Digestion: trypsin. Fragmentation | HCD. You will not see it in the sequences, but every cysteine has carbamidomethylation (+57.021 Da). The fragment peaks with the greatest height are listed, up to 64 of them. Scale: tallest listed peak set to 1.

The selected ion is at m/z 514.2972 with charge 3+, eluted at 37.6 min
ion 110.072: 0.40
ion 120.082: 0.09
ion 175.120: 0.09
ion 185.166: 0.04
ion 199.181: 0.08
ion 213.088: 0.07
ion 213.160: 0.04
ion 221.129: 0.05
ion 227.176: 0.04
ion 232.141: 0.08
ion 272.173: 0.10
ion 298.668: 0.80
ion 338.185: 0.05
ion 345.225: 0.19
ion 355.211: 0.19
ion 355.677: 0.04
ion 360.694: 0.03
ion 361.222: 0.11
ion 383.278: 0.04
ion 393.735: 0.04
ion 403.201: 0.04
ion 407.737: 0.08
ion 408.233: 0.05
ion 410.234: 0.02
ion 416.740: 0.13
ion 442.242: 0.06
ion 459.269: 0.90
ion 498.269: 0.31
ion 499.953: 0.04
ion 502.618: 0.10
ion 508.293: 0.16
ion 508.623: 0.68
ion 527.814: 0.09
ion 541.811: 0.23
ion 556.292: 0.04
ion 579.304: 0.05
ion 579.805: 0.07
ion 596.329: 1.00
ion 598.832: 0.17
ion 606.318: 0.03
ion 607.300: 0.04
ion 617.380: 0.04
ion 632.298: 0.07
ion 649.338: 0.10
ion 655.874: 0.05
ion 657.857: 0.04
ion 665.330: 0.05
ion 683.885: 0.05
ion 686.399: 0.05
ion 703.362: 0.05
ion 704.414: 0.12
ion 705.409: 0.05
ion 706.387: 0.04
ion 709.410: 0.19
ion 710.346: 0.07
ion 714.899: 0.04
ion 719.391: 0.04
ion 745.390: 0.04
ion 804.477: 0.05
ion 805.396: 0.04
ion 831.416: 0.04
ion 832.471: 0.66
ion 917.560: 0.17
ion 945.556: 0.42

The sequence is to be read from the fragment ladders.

The precursor, m/z 514.2972 with charge state 3+, has neutral mass 1539.870 Da.

In the y series, reading runs from the C-terminus and begins at water plus a proton (19.018):
y1 175.120: +156.102 = R
y2 232.141: +57.021 = G
y3 345.225: +113.084 = L/I
y4 459.269: +114.044 = N
y5 596.329: +137.060 = H
y6 709.410: +113.081 = L/I
Last y ion to MH+: 831.47 = an open gap

b ions read from the N-terminal end; the starting point is a proton (1.007):
b2 227.176: +226.169 = a mass that would fit L/I + L/I
b3 383.278: +156.102 = R
b5 617.380: +234.102 = a gap, perhaps A + Y, or F + S, or H + P
b6 704.414: +87.034 = S
b7 832.471: +128.057 = Q
b8 945.556: +113.085 = L/I

The steps fix [gap 226.169]R[gap 234.102]SQLHNLGR, where a mass stands for residues that they leave open. L is written for L/I.

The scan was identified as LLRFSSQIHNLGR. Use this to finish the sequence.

226.169: LL, 226.168 by calculation
234.102: FS, 234.100 by calculation
The peptide's calculated mass is 1539.863 Da.

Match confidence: confident, 99%
Peak assignments:
y_5 596.329
y_4 459.269
y_5 2+ 298.668
parent-NH3 3+ 508.623
b_7 832.471
b_8 945.556
Imm-H 110.072
b_9 2+ 541.811
y_6 2+ 355.211
y_3 345.225
y_6 709.410
a_8 917.560
b_10 2+ 598.832
parent-H2O 3+ 508.293
b_7 2+ 416.740
b_6 704.414
y_11-NH3 2+ 649.338
Imm-F 120.082
y_1 175.120
a_2 199.181
b_7-H2O 2+ 407.737
y_2 232.141
y_10 2+ 579.805
y_4-NH3 442.242
b_6-H2O 686.399
a_7 804.477
y_5-NH3 579.304
b_12 2+ 683.885
y_11 2+ 657.857
b_3 383.278
b_2 227.176
b_5 617.380